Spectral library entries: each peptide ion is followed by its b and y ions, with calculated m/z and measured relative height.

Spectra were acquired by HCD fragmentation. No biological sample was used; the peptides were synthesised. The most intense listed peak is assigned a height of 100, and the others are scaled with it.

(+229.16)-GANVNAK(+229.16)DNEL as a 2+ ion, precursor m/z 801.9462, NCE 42
287.192 <45> b1, 358.229 <40> b2, 472.272 <100> b3, 557.343 <13> b7(2+), 571.340 <41> b4, 614.856 <51> b8(2+), 671.878 <17> b9(2+), 685.383 <61> b5, 736.399 <11> b10(2+), 756.420 <30> b6
847.472 <17> y5, 918.509 <14> y6, 1032.552 <13> y7, 1131.621 <4> y8, 1245.664 <4> y9, 1316.701 <6> y10

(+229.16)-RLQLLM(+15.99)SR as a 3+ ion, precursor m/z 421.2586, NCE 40
175.119 <100> y1, 193.639 <46> b1(2+), 250.181 <12> b2(2+), 262.151 <43> y2, 314.211 <62> b3(2+), 370.753 <42> b4(2+), 386.271 <10> b1, 409.186 <7> y3, 427.295 <40> b5(2+), 499.355 <72> b2
627.414 <16> b3, 635.354 <2> y5, 740.498 <15> b4, 853.582 <6> b5

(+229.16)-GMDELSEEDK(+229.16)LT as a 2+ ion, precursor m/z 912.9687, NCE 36
287.192 <22> b1, 418.232 <14> b2, 533.259 <100> b3, 590.407 <60> y3, 662.302 <53> b4, 705.434 <12> y4, 775.386 <36> b5, 796.898 <43> b10(2+), 834.477 <17> y5, 853.440 <24> b11(2+)
862.418 <32> b6, 991.460 <28> b7, 1050.552 <24> y7, 1120.503 <29> b8, 1163.636 <11> y8, 1235.530 <95> b9, 1292.678 <19> y9, 1407.705 <10> y10

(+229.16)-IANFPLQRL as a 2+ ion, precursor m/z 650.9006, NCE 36
132.102 <7> y1, 288.203 <22> y2, 343.254 <68> b1, 414.291 <30> b2, 416.262 <14> y3, 528.334 <54> b3, 529.346 <17> y4, 585.353 <52> b8(2+), 626.398 <37> y5, 675.403 <100> b4
773.467 <23> y6, 885.540 <35> b6, 887.510 <17> y7, 958.547 <86> y8, 1013.598 <25> b7

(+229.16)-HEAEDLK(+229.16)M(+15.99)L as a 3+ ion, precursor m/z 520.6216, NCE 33
132.102 <4> y1, 184.118 <1> b1(2+), 248.639 <18> b2(2+), 279.137 <29> y2, 284.158 <32> b3(2+), 318.701 <1> y3(2+), 348.679 <30> b4(2+), 367.229 <19> b1, 375.243 <2> y4(2+), 406.193 <87> b5(2+)
432.757 <2> y5(2+), 462.735 <7> b6(2+), 496.272 <21> b2, 497.278 <4> y6(2+), 567.309 <15> b3, 636.395 <28> y3, 641.364 <100> b7(2+), 696.351 <16> b4, 714.881 <11> b8(2+), 749.479 <4> y4
811.378 <47> b5, 864.506 <5> y5, 924.462 <4> b6, 993.549 <2> y6

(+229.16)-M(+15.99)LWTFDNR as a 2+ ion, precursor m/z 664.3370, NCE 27
175.119 <5> y1, 289.162 <100> y2, 377.206 <5> b1, 490.290 <4> b2, 652.305 <2> y5, 676.369 <4> b3, 777.417 <2> b4, 838.384 <3> y6, 951.468 <3> y7, 1039.512 <20> b6

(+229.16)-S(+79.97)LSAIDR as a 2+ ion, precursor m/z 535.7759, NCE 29
175.119 <100> y1, 290.146 <9> y2, 397.169 <19> b1, 403.230 <6> y3, 474.267 <11> y4, 510.253 <2> b2, 561.299 <11> y5, 668.322 <6> b4, 674.383 <13> y6, 781.406 <7> b5
896.433 <17> b6

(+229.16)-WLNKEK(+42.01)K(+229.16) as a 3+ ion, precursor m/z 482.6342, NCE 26
273.694 <6> y2(2+), 338.216 <6> y3(2+), 376.276 <100> y1, 386.239 <32> b4(2+), 450.761 <13> b5(2+), 535.813 <11> b6(2+), 546.381 <69> y2, 675.424 <57> y3, 771.471 <5> b4, 900.514 <9> b5